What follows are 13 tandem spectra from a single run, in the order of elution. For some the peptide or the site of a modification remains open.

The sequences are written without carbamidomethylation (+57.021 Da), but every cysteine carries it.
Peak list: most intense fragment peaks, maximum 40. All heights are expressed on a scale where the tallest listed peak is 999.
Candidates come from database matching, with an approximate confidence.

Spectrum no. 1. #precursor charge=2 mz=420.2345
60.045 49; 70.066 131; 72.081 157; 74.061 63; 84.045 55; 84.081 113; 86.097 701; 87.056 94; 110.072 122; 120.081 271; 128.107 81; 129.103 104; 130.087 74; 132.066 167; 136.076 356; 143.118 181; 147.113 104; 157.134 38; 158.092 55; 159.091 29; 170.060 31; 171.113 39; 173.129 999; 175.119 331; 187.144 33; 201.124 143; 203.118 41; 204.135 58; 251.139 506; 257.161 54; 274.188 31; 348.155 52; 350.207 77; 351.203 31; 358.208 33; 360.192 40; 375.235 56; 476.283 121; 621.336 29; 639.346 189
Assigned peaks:
  175.119 y_1
  274.188 y_2
  375.235 y_3
  476.283 y_4
  639.346 y_5
  201.124 b_2
  158.092 y_1-NH3
  257.161 y_2-NH3
  358.208 y_3-NH3
  621.336 y_5-H2O
  60.045 a_1
  173.129 a_2
  72.081 immonium V
  74.061 immonium T
  86.097 immonium L/I
  136.076 immonium Y
Rank 1: SIYTTVR - 95%
Calculated mass: 838.4549 Da | Share of listed intensity explained: 58% | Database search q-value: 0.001

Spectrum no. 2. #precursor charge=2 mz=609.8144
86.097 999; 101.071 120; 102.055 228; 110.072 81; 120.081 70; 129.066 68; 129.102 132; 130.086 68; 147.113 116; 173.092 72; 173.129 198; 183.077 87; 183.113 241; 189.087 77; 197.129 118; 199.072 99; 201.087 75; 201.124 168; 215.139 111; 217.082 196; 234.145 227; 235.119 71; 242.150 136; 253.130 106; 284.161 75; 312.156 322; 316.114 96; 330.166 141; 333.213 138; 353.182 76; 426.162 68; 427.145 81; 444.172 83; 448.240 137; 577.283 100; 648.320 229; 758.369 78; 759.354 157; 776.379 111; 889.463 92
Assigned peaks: none
Rank 1: unassigned

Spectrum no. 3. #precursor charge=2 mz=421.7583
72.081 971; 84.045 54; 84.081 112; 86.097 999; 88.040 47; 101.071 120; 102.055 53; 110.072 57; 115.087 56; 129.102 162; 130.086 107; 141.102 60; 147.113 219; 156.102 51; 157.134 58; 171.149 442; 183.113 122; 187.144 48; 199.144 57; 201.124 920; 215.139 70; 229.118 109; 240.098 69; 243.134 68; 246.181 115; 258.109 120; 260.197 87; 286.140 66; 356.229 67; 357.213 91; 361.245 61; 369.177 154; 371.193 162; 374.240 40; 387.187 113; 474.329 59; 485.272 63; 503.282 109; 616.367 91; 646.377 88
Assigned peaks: none
Rank 1: no confident match

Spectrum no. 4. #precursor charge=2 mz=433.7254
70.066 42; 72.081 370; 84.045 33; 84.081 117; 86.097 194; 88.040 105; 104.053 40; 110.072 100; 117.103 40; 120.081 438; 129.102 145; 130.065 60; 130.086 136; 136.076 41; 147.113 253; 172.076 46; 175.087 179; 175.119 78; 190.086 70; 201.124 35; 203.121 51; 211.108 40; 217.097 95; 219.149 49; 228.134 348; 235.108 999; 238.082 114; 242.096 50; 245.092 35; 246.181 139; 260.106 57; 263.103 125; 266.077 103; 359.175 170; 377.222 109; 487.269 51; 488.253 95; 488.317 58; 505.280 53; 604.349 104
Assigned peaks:
  147.113 y_1
  246.181 y_2
  377.222 y_3
  505.280 y_4
  604.349 y_5
  263.103 b_2
  129.102 y_1-H2O
  130.086 y_1-NH3
  487.269 y_4-H2O
  488.253 y_4-NH3
  245.092 b_2-H2O
  88.040 a_1
  235.108 a_2
  228.134 int(VQ)
  260.106 int(QM)
  359.175 int(VQM)
  72.081 immonium V
  84.045 immonium Q-NH3
  84.081 immonium K-NH3
  104.053 immonium M
  120.081 immonium F
Rank 1: DFVQMVK - 95%
Calculated mass: 865.4368 Da | Share of listed intensity explained: 73% | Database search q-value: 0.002

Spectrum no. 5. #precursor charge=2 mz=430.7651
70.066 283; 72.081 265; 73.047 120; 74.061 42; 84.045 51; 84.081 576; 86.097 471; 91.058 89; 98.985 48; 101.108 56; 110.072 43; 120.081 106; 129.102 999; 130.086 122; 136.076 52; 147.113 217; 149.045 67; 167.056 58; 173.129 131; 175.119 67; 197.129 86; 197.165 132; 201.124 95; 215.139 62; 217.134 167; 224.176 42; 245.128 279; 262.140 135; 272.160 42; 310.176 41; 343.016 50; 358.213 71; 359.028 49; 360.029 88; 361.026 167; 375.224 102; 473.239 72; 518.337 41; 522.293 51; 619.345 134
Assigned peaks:
  147.113 y_1
  262.140 y_2
  375.224 y_3
  522.293 y_4
  619.345 y_5
  310.176 y_5++
  129.102 y_1-H2O
  130.086 y_1-NH3
  224.176 b_2-H2O
  101.108 a_1
  358.213 int(IPF)
  473.239 int(PFLD)
  70.066 immonium P
  84.081 immonium K-NH3
  86.097 immonium L/I
  120.081 immonium F
Rank 1: KIPFLDK - 90%; or KLPFLDK - 5%
Leucine and isoleucine cannot be told apart here.
Calculated mass: 859.5167 Da | Share of listed intensity explained: 60% | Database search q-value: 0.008

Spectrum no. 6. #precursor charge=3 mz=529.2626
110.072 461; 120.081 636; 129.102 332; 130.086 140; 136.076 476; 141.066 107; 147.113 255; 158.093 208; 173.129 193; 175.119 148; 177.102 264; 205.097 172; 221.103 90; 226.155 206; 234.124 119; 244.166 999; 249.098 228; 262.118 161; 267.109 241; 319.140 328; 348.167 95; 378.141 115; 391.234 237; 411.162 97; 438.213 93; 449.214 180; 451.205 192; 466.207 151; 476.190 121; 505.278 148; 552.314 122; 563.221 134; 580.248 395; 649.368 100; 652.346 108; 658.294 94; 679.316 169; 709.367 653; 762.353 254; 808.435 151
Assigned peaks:
  175.119 y_1
  552.314 y_4
  649.368 y_5
  411.162 b_4
  158.093 y_1-NH3
  110.072 immonium H
  136.076 immonium Y
Rank 1: DTGHYISYPTIYR - 60%

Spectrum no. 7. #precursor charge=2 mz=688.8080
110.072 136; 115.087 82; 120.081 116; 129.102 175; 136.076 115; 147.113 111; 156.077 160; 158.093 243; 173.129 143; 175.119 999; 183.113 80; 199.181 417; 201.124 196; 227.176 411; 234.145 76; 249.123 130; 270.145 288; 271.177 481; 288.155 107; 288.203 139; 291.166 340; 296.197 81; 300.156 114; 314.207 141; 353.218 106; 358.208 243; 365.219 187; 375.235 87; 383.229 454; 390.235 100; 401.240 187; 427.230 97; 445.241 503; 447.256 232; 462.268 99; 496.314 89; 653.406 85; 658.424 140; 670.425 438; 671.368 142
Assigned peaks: none
Rank 1: unknown

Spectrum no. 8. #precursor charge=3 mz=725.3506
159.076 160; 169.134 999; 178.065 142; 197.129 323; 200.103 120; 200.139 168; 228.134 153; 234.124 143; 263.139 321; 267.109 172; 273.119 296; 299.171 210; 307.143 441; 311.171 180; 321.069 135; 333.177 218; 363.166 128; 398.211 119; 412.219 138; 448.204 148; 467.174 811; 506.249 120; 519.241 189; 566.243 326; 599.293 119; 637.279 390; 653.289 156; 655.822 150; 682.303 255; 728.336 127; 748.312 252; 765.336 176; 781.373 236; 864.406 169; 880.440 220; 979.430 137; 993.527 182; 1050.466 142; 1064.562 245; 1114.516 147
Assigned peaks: none
Rank 1: unassigned
Several fragments fit a peptide of similar m/z: SANIALVVYADGEK, 2+, precursor 725.38. Ions: b_2 159.076, b_3 273.119, y_3 333.177, y_4 448.204, y_5 519.241, y_6 682.303, y_7 781.373, y_8 880.440, y_9 993.527, y_10 1064.562

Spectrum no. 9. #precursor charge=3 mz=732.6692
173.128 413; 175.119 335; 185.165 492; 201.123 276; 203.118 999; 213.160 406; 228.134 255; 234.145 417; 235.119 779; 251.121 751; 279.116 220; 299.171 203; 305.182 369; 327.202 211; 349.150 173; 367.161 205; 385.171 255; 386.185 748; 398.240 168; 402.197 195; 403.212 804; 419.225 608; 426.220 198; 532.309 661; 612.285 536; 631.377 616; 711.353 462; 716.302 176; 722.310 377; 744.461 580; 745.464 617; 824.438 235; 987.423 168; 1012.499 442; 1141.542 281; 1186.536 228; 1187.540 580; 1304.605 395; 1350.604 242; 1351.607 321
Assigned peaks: none
Rank 1: unknown
Several fragments fit a peptide of similar m/z: VTYTPHVDTGDYVIVINASK, 3+, precursor 731.38. Ions: b_2 201.123, y_2 234.145, y_3 305.182, y_4 419.225, y_5 532.309, y_6 631.377, y_7 744.461, b_11 1186.536

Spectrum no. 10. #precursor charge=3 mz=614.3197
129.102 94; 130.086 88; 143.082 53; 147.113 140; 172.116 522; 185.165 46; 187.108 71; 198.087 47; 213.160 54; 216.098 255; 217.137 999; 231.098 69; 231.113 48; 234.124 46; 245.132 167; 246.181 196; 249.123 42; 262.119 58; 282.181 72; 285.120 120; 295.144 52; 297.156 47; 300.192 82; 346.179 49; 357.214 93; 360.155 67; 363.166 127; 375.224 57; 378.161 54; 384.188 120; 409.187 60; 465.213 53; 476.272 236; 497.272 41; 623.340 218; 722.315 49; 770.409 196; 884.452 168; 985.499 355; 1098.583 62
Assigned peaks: none
Rank 1: no confident match
Several fragments fit a peptide of similar m/z: MLTNFFTEVK, 2+, precursor 615.31. Ions: y_1 147.113, b_2 245.132, y_2 246.181, b_3 346.179, y_3 375.224, y_4 476.272, y_5 623.340, y_6 770.409, y_7 884.452, y_8 985.499, y_9 1098.583

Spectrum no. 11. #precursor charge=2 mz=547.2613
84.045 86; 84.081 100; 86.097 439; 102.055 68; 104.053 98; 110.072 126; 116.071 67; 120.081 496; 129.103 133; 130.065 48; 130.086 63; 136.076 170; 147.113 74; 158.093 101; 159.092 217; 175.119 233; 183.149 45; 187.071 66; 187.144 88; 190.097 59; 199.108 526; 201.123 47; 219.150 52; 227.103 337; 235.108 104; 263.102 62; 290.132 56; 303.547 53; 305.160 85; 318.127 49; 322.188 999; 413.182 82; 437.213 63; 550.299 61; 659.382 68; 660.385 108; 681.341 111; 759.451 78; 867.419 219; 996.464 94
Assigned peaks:
  147.113 y_1
  681.341 y_5
  996.464 y_8
  413.182 b_4
  129.103 y_1-H2O
  130.086 y_1-NH3
  84.045 immonium E-H2O
  84.081 immonium K-NH3
  86.097 immonium L/I
  102.055 immonium E
  136.076 immonium Y
Rank 1: PNNSEEIYK - 45%

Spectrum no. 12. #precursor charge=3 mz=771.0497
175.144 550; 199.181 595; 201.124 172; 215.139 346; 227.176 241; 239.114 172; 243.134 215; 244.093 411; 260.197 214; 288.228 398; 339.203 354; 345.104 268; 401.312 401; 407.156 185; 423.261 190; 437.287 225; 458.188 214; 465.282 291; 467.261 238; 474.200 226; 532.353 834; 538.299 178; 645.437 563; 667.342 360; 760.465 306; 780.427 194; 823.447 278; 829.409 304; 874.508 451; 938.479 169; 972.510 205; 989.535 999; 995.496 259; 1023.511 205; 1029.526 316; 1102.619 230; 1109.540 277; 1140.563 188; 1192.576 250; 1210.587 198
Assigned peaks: none
Rank 1: unknown

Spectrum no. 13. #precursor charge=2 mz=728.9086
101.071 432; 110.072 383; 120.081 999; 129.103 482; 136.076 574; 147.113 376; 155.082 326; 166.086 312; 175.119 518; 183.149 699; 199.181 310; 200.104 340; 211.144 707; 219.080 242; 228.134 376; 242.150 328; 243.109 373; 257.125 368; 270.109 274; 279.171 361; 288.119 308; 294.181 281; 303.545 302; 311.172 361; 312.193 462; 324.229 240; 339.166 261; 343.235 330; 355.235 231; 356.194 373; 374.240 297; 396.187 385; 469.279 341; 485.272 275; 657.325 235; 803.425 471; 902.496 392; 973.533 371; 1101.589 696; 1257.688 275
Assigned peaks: none
Rank 1: none found
Several fragments fit a peptide of similar m/z: QAGVGAAVVAELSER, 2+, precursor 728.89. Ions: y_1 175.119, b_2 200.104, b_3 257.125, b_4 356.194, y_7 803.425, y_8 902.496, y_9 973.533, y_11 1101.589, y_13 1257.688

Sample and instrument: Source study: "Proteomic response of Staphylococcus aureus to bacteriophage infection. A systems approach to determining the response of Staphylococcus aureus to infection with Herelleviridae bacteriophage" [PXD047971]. The sample analysed here came from Staphylococcus aureus. The study asks how a phage-resistant clinical Staphylococcus aureus strain of sequence type 239 responds to infection with a Herelleviridae phage. Exponential cultures were either infected with phage vB_SauM-515A1 at MOI 10 or left uninfected for 30 min, in three biological replicates, and analysed by proteomics alongside transcriptomics. Recorded for this sample: strain: SA191REV (sequence type 239); material: cells; medium: LB. Proteins were cut into peptides with trypsin. These spectra were measured on Q Exactive HF.